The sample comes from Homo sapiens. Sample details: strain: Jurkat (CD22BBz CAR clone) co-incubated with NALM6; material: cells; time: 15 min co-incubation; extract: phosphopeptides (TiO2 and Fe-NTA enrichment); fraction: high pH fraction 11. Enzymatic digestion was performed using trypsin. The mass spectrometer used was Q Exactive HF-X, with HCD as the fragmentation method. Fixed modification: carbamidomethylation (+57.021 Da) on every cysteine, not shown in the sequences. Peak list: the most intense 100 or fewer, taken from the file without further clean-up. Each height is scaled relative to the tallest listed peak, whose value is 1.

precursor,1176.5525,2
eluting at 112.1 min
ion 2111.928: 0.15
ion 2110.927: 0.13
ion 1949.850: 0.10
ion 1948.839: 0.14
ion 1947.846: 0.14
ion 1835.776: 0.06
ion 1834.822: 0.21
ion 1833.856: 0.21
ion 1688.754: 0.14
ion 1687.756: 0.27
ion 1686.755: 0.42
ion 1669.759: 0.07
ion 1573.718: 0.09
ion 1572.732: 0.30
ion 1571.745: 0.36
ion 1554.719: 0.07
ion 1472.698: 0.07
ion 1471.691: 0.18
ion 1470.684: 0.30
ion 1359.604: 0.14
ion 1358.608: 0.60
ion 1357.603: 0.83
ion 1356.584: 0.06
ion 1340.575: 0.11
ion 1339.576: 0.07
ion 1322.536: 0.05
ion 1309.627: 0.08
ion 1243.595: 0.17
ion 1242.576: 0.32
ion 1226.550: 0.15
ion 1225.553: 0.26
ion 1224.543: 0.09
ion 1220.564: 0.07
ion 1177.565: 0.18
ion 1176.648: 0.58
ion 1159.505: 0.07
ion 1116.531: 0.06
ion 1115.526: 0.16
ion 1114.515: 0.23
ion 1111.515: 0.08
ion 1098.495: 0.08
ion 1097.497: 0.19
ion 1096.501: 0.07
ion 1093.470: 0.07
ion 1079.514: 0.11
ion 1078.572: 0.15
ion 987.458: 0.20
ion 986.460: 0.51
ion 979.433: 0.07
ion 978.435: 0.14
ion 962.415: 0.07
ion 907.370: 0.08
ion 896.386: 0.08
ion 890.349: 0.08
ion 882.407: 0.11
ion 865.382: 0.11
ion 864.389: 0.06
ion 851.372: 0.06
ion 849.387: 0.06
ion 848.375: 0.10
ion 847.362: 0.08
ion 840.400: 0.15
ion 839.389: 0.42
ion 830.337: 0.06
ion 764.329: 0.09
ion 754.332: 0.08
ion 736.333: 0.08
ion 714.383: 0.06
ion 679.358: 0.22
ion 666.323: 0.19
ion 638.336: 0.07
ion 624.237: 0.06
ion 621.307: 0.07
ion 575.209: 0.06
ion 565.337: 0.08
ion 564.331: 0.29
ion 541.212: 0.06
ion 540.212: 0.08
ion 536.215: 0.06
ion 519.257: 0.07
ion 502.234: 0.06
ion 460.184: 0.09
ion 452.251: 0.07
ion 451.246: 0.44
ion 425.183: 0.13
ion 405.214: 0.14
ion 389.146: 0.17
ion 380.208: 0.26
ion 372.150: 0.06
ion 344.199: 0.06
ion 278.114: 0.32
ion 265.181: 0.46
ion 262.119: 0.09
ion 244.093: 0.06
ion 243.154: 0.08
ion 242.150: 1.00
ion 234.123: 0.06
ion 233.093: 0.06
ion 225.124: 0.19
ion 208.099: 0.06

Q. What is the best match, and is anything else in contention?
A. LQYNFDTIDQQFCDLADNK(+4), 90%

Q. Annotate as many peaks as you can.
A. b_2-NH3 (225.124) | NF-CO internal (234.123) | b_2 (242.150) | b_2 isotope (243.154) | DQ internal (244.093) | NF internal (262.119) | y_2 (265.181) | YN internal (278.114) | DQQ internal (372.150) | y_3 (380.208) | b_3 (405.214) | YNF internal (425.183) | y_4 (451.246) | y_4 isotope (452.251) | CDLA internal (460.184) | b_4-NH3 (502.234) | b_4 (519.257) | FCDL internal (536.215) | YNFD internal (540.212) | y_5 (564.331) | y_5 isotope (565.337) | b_5 (666.323) | y_6 (679.358) | b_6-NH3 (764.329) | y_7 (839.389) | y_7 isotope (840.400) | b_7-H2O (864.389) | b_7-NH3 (865.382) | b_7 (882.407) | y_8 (986.460) | y_8 isotope (987.458) | y_9-H2O (1096.501) | y_9-NH3 (1097.497) | y_9-NH3 isotope (1098.495) | y_9 (1114.515) | y_9 isotope (1115.526) | y_9 2nd isotope (1116.531) | b_10-H2O (1220.564) | y_10-NH3 (1225.553) | y_10-NH3 isotope (1226.550) | y_10 (1242.576) | y_11-NH3 (1340.575) | y_11 (1357.603) | y_11 isotope (1358.608) | y_11 2nd isotope (1359.604) | y_12 (1470.684) | y_12 isotope (1471.691) | y_12 2nd isotope (1472.698) | y_13-NH3 (1554.719) | y_13 (1571.745) | y_14 (1686.755) | y_14 isotope (1687.756) | y_14 2nd isotope (1688.754) | y_17 (2110.927) | y_17 isotope (2111.928)

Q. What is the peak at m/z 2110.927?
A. m/z 2110.927 = y_17; the last 17 residues (YNFDTIDQQFCDLADNK), charge 1+.

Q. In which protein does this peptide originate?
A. Protein ELYS (AHCTF1, Q8WYP5), residues 1553 to 1571.

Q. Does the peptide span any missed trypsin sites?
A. None were missed.

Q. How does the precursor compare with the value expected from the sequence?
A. Calculation gives m/z 1176.5412, hence an error of +9.6 ppm.